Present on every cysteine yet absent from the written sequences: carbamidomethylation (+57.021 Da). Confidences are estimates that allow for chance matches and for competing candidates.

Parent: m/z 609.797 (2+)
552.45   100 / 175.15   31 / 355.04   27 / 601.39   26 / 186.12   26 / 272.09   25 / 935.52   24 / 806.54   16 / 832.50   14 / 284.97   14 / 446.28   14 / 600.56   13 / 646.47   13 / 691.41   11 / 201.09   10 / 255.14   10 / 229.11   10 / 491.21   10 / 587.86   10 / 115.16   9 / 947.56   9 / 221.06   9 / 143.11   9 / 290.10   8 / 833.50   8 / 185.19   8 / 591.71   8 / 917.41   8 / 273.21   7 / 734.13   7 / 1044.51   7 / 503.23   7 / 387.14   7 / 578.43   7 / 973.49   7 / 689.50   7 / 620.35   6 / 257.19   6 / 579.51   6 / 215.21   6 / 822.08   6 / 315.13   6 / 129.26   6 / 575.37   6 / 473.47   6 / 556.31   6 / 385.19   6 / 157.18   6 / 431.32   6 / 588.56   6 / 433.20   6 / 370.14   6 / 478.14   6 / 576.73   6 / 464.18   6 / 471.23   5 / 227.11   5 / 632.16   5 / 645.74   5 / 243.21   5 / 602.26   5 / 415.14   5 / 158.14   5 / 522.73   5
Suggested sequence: DRDWAETVAR
Est. probability: 99%
Precursor neutral mass: 1217.579 Da
Peak labels: 175.15: y1 +R; 446.28: y4 +TVA; 575.37: y5 +E; 646.47: y6 +A; 832.50: y7 +W; 947.56: y8 +D; 552.45: y9²⁺ +R; 272.09: b2 +DR; 387.14: b3 +D; 973.49: b8; 1044.51: b9 +A; 157.18: y1-H2O; 229.11: y2-NH3; 255.14: b2-NH3; 370.14: b3-NH3; 556.31: b4-NH3; 833.50: y7 isotope

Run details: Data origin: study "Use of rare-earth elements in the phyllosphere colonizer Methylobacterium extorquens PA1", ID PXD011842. Sampled organism(s): Methylorubrum extorquens PA1. Conditions of this sample: strain: PA1; material: bacterial cells. Digestion: trypsin. The measurements used Orbitrap Fusion as the mass spectrometer and HCD for fragmentation. Expect fragment mass errors of up to 0.5 m/z.